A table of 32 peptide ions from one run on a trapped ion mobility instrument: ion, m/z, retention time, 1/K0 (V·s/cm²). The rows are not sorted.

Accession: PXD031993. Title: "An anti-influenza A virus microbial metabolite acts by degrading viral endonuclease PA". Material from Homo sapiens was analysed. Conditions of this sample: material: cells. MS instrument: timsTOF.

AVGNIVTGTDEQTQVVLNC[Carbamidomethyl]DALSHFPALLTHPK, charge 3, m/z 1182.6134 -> 1/K0 1.233, RT 76.0 min
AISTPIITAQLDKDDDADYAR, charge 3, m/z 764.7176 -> 1/K0 0.959, RT 50.1 min
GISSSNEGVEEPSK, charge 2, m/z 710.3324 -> 1/K0 0.970, RT 11.3 min
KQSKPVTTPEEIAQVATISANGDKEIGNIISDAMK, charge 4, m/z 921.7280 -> 1/K0 1.037, RT 78.0 min
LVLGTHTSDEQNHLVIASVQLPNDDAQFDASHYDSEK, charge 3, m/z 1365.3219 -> 1/K0 1.259, RT 56.5 min
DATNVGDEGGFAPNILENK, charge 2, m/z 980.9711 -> 1/K0 1.163, RT 55.1 min
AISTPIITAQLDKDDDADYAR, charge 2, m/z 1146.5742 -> 1/K0 1.345, RT 50.0 min
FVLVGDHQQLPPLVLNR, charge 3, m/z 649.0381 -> 1/K0 0.848, RT 65.2 min
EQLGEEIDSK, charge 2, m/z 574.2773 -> 1/K0 0.909, RT 18.4 min
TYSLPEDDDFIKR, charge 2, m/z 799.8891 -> 1/K0 1.066, RT 42.2 min
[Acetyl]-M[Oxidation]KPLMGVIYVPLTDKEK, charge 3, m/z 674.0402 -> 1/K0 1.014, RT 57.7 min
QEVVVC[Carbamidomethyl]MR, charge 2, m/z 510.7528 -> 1/K0 0.865, RT 23.9 min
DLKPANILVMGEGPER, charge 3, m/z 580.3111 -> 1/K0 0.903, RT 54.5 min
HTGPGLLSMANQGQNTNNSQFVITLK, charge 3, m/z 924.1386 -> 1/K0 1.042, RT 61.6 min
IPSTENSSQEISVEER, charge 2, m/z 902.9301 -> 1/K0 1.092, RT 24.9 min
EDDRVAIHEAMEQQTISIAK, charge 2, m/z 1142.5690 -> 1/K0 1.247, RT 39.6 min
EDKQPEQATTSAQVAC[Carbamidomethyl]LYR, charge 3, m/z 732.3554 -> 1/K0 0.987, RT 29.8 min
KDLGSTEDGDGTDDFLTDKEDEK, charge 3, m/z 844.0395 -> 1/K0 0.957, RT 27.6 min
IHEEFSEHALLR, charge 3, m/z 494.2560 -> 1/K0 0.814, RT 28.4 min
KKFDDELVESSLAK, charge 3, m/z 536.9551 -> 1/K0 0.774, RT 29.8 min
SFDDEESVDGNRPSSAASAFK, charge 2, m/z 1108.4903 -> 1/K0 1.230, RT 30.0 min
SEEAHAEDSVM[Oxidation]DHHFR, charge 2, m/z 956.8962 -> 1/K0 1.144, RT 9.1 min
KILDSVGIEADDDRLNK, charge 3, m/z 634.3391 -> 1/K0 0.929, RT 33.2 min
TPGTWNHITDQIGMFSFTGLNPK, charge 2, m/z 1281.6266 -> 1/K0 1.334, RT 78.3 min
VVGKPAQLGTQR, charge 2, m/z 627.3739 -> 1/K0 0.955, RT 9.9 min
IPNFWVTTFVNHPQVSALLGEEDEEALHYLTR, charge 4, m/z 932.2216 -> 1/K0 1.160, RT 86.1 min
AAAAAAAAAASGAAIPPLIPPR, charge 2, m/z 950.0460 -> 1/K0 1.272, RT 62.3 min
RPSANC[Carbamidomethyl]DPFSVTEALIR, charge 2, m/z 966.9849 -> 1/K0 1.169, RT 61.9 min
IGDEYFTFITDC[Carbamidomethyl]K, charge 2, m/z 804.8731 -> 1/K0 1.067, RT 67.7 min
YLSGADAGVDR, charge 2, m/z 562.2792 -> 1/K0 0.870, RT 16.4 min
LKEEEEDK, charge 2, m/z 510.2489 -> 1/K0 0.827, RT 4.1 min
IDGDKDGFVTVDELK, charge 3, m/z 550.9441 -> 1/K0 0.836, RT 42.0 min